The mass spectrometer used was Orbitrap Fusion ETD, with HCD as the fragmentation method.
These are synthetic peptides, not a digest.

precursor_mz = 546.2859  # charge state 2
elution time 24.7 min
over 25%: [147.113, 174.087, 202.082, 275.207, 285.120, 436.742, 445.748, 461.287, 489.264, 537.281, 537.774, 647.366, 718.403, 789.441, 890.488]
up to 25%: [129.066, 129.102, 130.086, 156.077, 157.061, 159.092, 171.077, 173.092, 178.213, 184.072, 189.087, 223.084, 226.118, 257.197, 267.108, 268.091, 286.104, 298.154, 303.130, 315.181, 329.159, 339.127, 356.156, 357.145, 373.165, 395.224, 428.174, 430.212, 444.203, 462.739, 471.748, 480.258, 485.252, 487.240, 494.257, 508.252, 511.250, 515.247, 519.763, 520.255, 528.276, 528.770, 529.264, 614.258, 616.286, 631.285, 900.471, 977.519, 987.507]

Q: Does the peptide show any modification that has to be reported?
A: The answer is no.

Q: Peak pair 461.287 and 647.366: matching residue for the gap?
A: The step is 186.079; tryptophan (W) has residue mass 186.079 and matches it.

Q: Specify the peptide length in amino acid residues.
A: 9 residues long.

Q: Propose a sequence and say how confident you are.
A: NSTAAWWKK
P(correct): 99%

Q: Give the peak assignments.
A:
mz,ion
129.102,y1-H2O
130.086,y1-NH3
147.113,y1
159.092,immonium W
171.077,internal ST-H2O
173.092,internal TA
174.087,a2
184.072,b2-H2O
189.087,internal ST
202.082,b2
257.197,y2-H2O
275.207,y2
285.120,b3-H2O
286.104,b3-NH3
303.130,b3
315.181,internal WK
329.159,internal AAW
356.156,b4-H2O
357.145,b4-NH3
373.165,internal WW
395.224,y6 2+
428.174,b5-NH3
430.212,internal TAAW
436.742,y7-H2O 2+
444.203,internal AWW
445.748,y7 2+
461.287,y3
480.258,y8-H2O 2+
489.264,y8 2+
515.247,internal AAWW
537.281,parent-H2O 2+
537.774,parent-NH3 2+
614.258,b6-NH3
631.285,b6
647.366,y4
718.403,y5
789.441,y6
890.488,y7
977.519,y8